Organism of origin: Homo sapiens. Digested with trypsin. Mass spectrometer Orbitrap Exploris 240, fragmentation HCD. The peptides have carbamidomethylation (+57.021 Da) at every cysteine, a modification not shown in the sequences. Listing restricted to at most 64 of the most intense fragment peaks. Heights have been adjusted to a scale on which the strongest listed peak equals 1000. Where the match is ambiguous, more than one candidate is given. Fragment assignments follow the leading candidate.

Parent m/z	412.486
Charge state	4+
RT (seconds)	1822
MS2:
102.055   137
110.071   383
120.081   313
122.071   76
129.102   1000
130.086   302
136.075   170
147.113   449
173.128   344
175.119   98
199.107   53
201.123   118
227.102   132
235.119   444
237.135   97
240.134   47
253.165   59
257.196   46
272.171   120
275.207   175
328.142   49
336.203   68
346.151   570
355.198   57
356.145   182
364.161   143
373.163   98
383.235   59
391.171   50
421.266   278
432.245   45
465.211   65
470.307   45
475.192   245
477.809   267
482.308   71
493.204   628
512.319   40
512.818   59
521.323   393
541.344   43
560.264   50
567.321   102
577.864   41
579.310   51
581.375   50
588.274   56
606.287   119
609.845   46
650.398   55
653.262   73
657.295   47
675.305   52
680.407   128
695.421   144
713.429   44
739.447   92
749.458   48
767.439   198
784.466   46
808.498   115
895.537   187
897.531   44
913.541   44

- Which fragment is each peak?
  {"E immonium": 102.055, "H immonium": 110.071, "y1-H2O": 129.102, "y1-NH3": 130.086, "y1": 147.113, "int. LS-CO": 173.128, "int. PE-CO": 199.107, "int. LS": 201.123, "int. PE": 227.102, "b2": 235.119, "y2-H2O": 257.196, "y2": 275.207, "b3-H2O": 346.151, "int. PEK": 355.198, "int. PEE": 356.145, "b3": 364.161, "y7^2": 421.266, "a4": 465.211, "int. SLLR": 470.307, "b4-H2O": 475.192, "y8^2": 477.809, "b4": 493.204, "y9-H2O^2": 512.319, "y9^2": 521.323, "y10^2": 577.864, "b5-H2O": 588.274, "b5": 606.287, "b6-H2O": 675.305}

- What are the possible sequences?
  HPEELSLLRAPEKK
Match confidence: 99%

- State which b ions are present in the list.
  b2, b3, b4 and b5.

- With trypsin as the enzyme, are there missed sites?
  Yes, 2; the enzyme did not cut after R9 and K13.

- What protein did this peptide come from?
  Fermitin family homolog 3 (FERMT3, Q86UX7), residues 135 to 148.

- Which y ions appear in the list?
  y1, y2, y7, y8, y9 and y10.